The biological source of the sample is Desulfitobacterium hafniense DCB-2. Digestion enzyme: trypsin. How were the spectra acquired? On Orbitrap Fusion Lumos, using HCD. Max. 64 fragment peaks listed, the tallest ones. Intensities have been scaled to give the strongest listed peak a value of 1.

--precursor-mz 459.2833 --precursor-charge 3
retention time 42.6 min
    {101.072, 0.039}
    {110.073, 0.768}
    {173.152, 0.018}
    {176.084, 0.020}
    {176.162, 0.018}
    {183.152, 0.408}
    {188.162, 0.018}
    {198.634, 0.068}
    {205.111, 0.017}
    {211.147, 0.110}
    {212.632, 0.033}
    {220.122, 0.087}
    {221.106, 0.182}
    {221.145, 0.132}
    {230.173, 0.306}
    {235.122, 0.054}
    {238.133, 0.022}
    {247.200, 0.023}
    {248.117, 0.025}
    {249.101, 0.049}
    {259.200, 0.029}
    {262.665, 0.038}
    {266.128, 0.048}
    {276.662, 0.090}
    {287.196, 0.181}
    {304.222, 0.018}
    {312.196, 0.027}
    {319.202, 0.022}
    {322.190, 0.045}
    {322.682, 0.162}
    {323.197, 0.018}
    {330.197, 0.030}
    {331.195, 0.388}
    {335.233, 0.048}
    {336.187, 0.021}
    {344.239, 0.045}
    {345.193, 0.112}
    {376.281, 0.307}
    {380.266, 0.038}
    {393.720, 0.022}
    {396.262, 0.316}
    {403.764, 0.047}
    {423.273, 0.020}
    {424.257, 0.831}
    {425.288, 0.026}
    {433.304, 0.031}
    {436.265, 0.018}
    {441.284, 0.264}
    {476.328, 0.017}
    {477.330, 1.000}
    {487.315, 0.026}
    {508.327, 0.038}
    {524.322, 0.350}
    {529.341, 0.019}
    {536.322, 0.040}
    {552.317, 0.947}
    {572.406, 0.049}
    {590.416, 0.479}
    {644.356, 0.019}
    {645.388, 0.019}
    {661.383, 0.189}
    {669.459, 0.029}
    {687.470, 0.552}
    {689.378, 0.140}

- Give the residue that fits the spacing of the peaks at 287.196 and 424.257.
  The gap amounts to 137.061; the matching residue is histidine (H) at residue mass 137.059.

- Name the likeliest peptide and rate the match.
  [TMT6plex]-GHQHPLTK[TMT6plex]
ID confidence: 0.99

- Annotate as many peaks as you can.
  immonium Q = 101.07, immonium H = 110.07, internal PL-CO = 183.15, internal PL = 211.15, b2++ = 212.63, tag ion = 230.17, internal HP = 235.12, internal HQ-CO = 238.13, a1 = 259.20, internal HQ = 266.13, b3++ = 276.66, b1 = 287.20, internal PLT = 312.20, y4-H2O++ = 335.23, b4-H2O++ = 336.19, y4++ = 344.24, b4++ = 345.19, y1 = 376.28, b5++ = 393.72, a2 = 396.26, y5-H2O++ = 403.76, b2 = 424.26, y2 = 477.33, a3 = 524.32, y7-H2O++ = 536.32, b3 = 552.32, y3-H2O = 572.41, y3 = 590.42, a4 = 661.38, y4-H2O = 669.46, y4 = 687.47, b4 = 689.38

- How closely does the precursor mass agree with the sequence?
  The theoretical value, m/z 459.2785, yields a relative error of +10.4 ppm.

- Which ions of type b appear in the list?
  b1, b2, b3, b4 and b5.